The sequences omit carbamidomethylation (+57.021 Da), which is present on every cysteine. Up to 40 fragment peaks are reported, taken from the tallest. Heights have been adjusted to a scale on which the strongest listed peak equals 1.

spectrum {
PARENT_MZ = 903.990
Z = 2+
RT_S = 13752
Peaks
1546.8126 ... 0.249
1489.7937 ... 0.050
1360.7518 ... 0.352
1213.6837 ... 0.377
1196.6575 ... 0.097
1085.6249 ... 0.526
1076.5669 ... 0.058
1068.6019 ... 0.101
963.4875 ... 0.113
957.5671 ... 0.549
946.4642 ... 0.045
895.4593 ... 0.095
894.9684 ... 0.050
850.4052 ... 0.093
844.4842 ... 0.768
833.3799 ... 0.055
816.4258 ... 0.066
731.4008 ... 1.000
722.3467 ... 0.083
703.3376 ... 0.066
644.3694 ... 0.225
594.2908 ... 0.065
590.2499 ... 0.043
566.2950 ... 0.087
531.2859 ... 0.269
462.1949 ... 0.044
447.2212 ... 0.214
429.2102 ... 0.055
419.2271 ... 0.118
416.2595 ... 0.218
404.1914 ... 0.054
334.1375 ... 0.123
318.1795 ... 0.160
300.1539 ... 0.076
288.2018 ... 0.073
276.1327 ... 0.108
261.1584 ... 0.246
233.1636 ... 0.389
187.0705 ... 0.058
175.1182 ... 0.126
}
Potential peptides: {"FLGEFQQLLSLDQLR": "99%"}
Monoisotopic mass: 1805.9676 Da; Intensity explained: 96%; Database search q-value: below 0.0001
Assignments:
175.1182	y1
187.0705	int GE
233.1636	a2
261.1584	b2
276.1327	int FQ
288.2018	y2
300.1539	int LGE
318.1795	b3
334.1375	int GEF
404.1914	int FQQ
416.2595	y3
419.2271	a4
429.2102	b4-H2O
447.2212	b4
462.1949	int GEFQ
531.2859	y4
566.2950	a5
594.2908	b5
644.3694	y5
722.3467	b6
731.4008	y6
833.3799	b7-NH3
844.4842	y7
850.4052	b7
946.4642	b8-NH3
957.5671	y8
963.4875	b8
1068.6019	y9-NH3
1076.5669	b9
1085.6249	y9
1196.6575	y10-NH3
1213.6837	y10
1360.7518	y11
1489.7937	y12
1546.8126	y13

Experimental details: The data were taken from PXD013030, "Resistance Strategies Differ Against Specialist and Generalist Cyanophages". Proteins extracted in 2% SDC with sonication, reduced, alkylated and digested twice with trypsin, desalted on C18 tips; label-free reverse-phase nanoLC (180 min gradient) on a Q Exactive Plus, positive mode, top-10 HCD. Conditions of this sample: organism: Synechococcus; treatment: cyanophage infection. Proteins were cut into peptides with trypsin. Fragmentation: HCD.